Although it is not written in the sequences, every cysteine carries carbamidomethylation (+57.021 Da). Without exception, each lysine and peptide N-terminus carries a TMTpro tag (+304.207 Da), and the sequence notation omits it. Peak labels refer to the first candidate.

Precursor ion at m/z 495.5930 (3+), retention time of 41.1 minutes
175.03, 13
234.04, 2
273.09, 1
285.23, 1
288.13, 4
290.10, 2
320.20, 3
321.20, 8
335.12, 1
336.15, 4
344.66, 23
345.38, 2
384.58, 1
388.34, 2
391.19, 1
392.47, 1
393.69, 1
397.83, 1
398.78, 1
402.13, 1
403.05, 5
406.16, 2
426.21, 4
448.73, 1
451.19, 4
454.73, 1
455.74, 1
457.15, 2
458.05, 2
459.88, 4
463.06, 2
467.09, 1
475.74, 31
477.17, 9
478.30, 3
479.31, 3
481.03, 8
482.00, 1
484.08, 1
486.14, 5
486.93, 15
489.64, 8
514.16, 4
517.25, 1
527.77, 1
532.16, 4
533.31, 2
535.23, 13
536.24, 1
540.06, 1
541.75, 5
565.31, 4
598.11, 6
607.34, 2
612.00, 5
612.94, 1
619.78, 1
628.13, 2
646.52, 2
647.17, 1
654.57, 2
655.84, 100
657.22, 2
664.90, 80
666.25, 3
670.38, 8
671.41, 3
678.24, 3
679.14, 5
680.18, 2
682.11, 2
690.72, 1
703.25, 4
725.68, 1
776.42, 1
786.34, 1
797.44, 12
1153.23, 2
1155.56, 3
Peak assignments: 175.03 y1 +R; 290.10 y2 +D; 403.05 y3 +I; 532.16 y4 +E; 344.66 y5^2+ +R; 475.74 y7^2+ +FD; 406.16 b1 +T; 535.23 b2 +E; 797.44 b4 +FD; 477.17 b5^2+ +R; 541.75 b6^2+ +E; 655.84 b8^2+ +ID; 514.16 y4-18; 670.38 y5-18; 489.64 precursor-18^3+; 533.31 y4 isotope; 536.24 b2 isotope; 671.41 y5-18 isotope
Candidates, best first:
1. TEFDREIDR 0.99
Modifications: only the fixed ones; Calculated monoisotopic mass: 1483.7592 Da; Intensity explained: 51%; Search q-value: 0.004; Observed mass: 1483.757 Da; Residues the ladder does not order: F3-D4

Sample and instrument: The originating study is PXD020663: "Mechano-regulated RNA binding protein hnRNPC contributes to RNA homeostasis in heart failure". Species of origin: Homo sapiens. Proteins were subjected to digestion with trypsin. Tandem mass spectra were obtained on Orbitrap Fusion Lumos by means of CID fragmentation. The fragment scans are low resolution (about ±0.5 m/z).